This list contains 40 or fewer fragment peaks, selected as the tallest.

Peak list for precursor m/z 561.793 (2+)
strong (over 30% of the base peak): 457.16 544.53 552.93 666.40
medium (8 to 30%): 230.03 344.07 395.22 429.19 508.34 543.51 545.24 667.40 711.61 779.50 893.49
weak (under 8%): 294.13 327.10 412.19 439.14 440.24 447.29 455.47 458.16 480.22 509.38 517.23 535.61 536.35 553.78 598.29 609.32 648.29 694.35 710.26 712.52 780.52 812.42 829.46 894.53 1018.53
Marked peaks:
294.13	y2
395.22	y3
508.34	y4
609.32	y5
666.40	y6
779.50	y7
893.49	y8
447.29	y8^2
230.03	b2
344.07	b3
457.16	b4
829.46	b8
648.29	y6-H2O
327.10	b3-NH3
439.14	b4-H2O
440.24	b4-NH3
598.29	b6-NH3
710.26	b7-H2O
812.42	b8-NH3
429.19	a4
552.93	parent-H2O^2
458.16	b4 13C
509.38	y4 13C
667.40	y6 13C
780.52	y7 13C
894.53	y8 13C
Sequence: DNNLGTLTFK [99%]
Modifications: none | Molecular formula: C49H79N13O17 | Theoretical neutral mass: 1121.5717 Da | Share of listed intensity explained: 73% | Bond coverage: 7 of 9 | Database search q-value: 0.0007 | Measured neutral mass: 1121.571 Da | Order taken from the database: D1-N2, F9-K10

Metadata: This sample is of Clostridioides difficile 050-P50-2011 origin. The study examines how Clostridioides difficile adapts to iron limitation and what role the ferric uptake regulator Fur plays, using transcriptomics, proteomics and metabolomics. Wild type and a fur mutant were grown in minimal medium with low (0.2 µM) or high (15 µM) iron and harvested in exponential phase. Recorded for this sample: material: cells (cytoplasmic proteome); genotype: wild type; treatment: high iron; dose: 15 µM iron; time: exponential growth phase; medium: Clostridium difficile minimal medium (CDMM). The enzyme used for digestion was trypsin. Recorded with CID fragmentation (instrument: LTQ Orbitrap Elite). The fragment scans are low resolution (about ±0.5 m/z).